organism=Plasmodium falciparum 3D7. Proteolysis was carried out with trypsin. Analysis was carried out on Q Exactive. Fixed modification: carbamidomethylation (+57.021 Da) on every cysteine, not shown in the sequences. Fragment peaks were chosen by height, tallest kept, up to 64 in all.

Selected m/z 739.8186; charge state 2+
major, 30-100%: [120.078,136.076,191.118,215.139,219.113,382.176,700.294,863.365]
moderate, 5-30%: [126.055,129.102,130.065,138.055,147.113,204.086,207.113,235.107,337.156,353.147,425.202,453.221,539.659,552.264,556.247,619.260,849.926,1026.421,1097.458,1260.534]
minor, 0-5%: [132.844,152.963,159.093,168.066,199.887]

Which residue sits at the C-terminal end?
Residue: lysine (K).

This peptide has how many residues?
12 residues in total.

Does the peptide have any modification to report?
No, nothing to report.

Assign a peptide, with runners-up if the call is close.
FAYAYYGSMYDK
Probability: 99%

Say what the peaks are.
- 147.113: y1 +K
- 425.202: y3 +YD
- 556.247: y4 +M
- 700.294: y6 +GS
- 863.365: y7 +Y
- 1026.421: y8 +Y
- 1097.458: y9 +A
- 1260.534: y10 +Y
- 219.113: b2 +FA
- 382.176: b3 +Y
- 453.221: b4 +A
- 129.102: y1-H2O
- 191.118: a2
- 207.113: internal AY-CO
- 235.107: internal AY
- 120.078: Imm-F
- 136.076: Imm-Y

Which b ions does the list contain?
b2, b3 and b4.

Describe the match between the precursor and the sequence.
From the calculated m/z, 739.8185, an error of +0.2 ppm follows.

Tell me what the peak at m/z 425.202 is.
m/z 425.202 is y3: the last 3 residues (YDK), charge 1+.

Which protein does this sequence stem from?
Cytoadherence linked asexual protein 9 (PF3D7_0935800, Q8I2G2), residues 993 to 1004.